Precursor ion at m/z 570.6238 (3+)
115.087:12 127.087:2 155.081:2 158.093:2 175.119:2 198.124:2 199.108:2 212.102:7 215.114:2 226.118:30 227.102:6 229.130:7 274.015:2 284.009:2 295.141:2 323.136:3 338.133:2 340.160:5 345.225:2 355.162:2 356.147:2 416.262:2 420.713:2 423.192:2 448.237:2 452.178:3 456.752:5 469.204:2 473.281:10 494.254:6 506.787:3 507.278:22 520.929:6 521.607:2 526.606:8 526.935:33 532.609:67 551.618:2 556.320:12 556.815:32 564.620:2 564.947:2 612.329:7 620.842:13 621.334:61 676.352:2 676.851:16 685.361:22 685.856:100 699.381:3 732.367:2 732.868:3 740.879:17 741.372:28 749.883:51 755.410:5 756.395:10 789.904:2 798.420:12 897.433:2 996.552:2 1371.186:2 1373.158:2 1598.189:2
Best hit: GGPQEEVTRGPQ(deam)GALGR
How sure: confident, 99%
Modified residues: deamidation on Q12
Chemical formula: C70H116N24O26
Theoretical neutral mass: 1708.8493 Da
Backbone bonds with an ion: 14 of 16
From protein: Zinc finger and SCAN domain-containing protein 2 (ZSCAN2, Q7Z7L9)
Taxon: Homo sapiens
Peak assignments:
int(GP-CO): 127.087
int(GP): 155.081
y1-NH3: 158.093
y1: 175.119
int(PQ-CO): 198.124
int(PQ(deam)-CO): 199.108
b3: 212.102
y2-NH3: 215.114
int(PQ): 226.118
int(PQ(deam)): 227.102
b4-NH3: 323.136
b4: 340.160
y3: 345.225
int(PQE): 355.162
y4: 416.262
y9-NH3(2+): 448.237
b5-NH3: 452.178
y9(2+): 456.752
b5: 469.204
y5: 473.281
y10(2+): 507.278
y15(3+): 532.609
y16(3+): 551.618
y11(2+): 556.815
parent-H2O(3+): 564.620
parent-NH3(3+): 564.947
y12-H2O(2+): 612.329
y12(2+): 621.334
y13-H2O(2+): 676.851
y13(2+): 685.856
y7: 699.381
y14-H2O(2+): 740.879
y14-NH3(2+): 741.372
y14(2+): 749.883
y8: 756.395
y15-NH3(2+): 789.904
y15(2+): 798.420

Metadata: The biological source of the sample is Homo sapiens. Digestion enzyme: trypsin. MS/MS fragmentation: HCD.